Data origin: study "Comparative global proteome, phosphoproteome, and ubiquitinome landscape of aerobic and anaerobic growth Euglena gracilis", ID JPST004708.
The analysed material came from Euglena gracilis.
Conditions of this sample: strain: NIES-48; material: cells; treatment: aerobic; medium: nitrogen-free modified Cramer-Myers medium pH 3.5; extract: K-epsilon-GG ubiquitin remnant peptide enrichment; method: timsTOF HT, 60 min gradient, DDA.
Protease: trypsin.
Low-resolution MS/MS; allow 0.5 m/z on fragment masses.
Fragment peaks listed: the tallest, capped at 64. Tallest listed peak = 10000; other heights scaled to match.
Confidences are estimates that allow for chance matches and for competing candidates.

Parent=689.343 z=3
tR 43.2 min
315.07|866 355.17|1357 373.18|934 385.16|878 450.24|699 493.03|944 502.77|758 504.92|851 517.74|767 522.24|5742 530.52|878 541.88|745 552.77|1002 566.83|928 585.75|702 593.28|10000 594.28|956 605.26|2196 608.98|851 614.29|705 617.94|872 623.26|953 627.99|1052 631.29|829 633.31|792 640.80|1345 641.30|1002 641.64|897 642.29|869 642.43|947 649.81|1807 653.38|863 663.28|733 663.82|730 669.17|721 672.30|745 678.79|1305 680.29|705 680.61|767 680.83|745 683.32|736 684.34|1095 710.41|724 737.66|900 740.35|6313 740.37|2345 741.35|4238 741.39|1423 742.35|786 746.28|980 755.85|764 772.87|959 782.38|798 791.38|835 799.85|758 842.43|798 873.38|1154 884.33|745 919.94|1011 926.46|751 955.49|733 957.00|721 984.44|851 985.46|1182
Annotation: 522.24: y4; 593.28: y5; 740.35: y6; 926.46: y8; 585.75: y10²⁺; 678.79: y12²⁺; 799.85: y13²⁺; 355.17: b4; 710.41: b6; 614.29: b11²⁺; 663.82: b12²⁺; 737.66: b13²⁺; 772.87: b14²⁺; 450.24: b5-H2O; 605.26: b11-H2O²⁺; 594.28: y5 isotope
First choice: GPLSIK(gg)GEDESVFAFAER
Assignment confidence: 99%
Mods: a diglycine remnant of ubiquitin on K6
Elemental formula: C91H140N24O31
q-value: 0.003
Observed mass: 2065.007 Da
Order taken from the database: G1-S4, G7-E8, D9-E10, F15-R18